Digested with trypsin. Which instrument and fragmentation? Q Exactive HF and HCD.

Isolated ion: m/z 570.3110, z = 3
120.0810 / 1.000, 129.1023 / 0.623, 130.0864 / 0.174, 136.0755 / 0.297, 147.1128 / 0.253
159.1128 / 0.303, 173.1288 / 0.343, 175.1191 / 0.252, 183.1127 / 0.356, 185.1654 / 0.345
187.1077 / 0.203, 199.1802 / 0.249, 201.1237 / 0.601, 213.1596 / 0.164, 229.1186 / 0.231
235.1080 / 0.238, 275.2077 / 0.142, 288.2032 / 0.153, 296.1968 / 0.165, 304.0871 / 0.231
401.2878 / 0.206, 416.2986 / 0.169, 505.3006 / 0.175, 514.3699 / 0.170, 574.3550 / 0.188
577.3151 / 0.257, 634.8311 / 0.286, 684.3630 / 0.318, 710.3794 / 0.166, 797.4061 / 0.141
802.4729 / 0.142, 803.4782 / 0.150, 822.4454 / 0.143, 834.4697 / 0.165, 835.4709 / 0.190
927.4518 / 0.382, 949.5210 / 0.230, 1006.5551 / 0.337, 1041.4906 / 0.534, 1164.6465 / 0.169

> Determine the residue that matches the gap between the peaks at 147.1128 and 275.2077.
It works out to 128.0949, which fits lysine (K) (residue mass 128.0950).

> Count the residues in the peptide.
The peptide has 15 residues.

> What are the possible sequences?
{"EVIVDFGFEVVAEKK": "confident"}

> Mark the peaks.
F immonium (120.0810) | y1-H2O (129.1023) | y1-NH3 (130.0864) | y1 (147.1128) | a2 (201.1237) | b2 (229.1186) | y2 (275.2077) | y5 (574.3550) | y10(2+) (577.3151) | y11(2+) (634.8311) | y12(2+) (684.3630) | y7 (802.4729) | y9 (1006.5551)
Probable co-eluting peptide: ILDRGEAGDNVGILLR (3+, m/z 570.99): y1 (175.1191) | y2 (288.2032) | y3 (401.2878) | y4 (514.3699) | b9 (927.4518) | b10 (1041.4906)